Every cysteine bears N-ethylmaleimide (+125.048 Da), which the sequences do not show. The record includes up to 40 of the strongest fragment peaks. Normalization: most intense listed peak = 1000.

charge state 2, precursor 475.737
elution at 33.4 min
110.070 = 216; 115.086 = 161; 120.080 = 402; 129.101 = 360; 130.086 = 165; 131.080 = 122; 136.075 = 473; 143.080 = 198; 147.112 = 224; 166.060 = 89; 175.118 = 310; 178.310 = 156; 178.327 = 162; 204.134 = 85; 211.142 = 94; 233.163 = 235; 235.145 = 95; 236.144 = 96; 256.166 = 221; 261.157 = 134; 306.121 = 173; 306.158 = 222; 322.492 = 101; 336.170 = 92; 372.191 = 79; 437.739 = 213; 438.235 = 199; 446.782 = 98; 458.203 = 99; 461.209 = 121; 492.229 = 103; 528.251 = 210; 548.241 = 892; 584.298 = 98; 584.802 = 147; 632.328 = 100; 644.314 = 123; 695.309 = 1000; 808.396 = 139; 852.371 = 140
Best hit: AALFSGNDR
Posterior probability: 99%
Mods: none | Monoisotopic mass: 949.4617 Da | Matched intensity: 47% | Backbone bonds with an ion: 5 of 8 | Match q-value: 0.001 | Peptide ends: one end was not made by the enzyme | Order not shown by the fragments: G6-D8
What each peak is: {"a2": 115.086, "F immonium": 120.080, "b2": 143.080, "y1": 175.118, "int LF-CO": 233.163, "b3": 256.166, "int LF": 261.157, "y4": 461.209, "y5": 548.241, "b7-NH3": 644.314, "y6": 695.309, "y7": 808.396}

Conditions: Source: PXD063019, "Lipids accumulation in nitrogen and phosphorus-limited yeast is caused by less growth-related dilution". Organisms in this study: Yarrowia lipolytica and Rhodotorula toruloides. Sample details: strain: IFO0880; material: cells; method: label-free data-dependent acquisition, Orbitrap Fusion Lumos. Proteins were proteolysed with trypsin. The spectra were recorded with HCD fragmentation.